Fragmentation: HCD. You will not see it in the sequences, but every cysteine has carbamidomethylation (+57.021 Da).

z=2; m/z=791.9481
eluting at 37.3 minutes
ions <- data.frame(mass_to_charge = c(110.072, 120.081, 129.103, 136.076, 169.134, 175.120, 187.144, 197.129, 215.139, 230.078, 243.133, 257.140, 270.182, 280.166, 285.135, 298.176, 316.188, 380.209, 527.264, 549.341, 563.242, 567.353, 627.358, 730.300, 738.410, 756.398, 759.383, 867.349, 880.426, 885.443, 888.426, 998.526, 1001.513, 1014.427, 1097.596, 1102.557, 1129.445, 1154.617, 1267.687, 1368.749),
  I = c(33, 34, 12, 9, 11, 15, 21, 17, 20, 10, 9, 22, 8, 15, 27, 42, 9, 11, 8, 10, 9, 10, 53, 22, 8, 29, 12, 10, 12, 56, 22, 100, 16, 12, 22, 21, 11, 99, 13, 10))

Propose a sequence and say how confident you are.
1. LTTIGVLEEPLGNAR | 90%

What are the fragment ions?
175.120 y1, 187.144 a2, 197.129 b2-H2O, 215.139 b2, 243.133 int LE, 270.182 int IGV, 298.176 b3-H2O, 316.188 b3, 567.353 b6-H2O, 627.358 y6, 756.398 y7, 885.443 y8, 998.526 y9, 1097.596 y10, 1154.617 y11, 1368.749 y13

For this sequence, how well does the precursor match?
The calculated m/z equals 791.9436; accordingly, the error equals +5.7 ppm.

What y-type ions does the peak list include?
y1, y6, y7, y8, y9, y10, y11 and y13.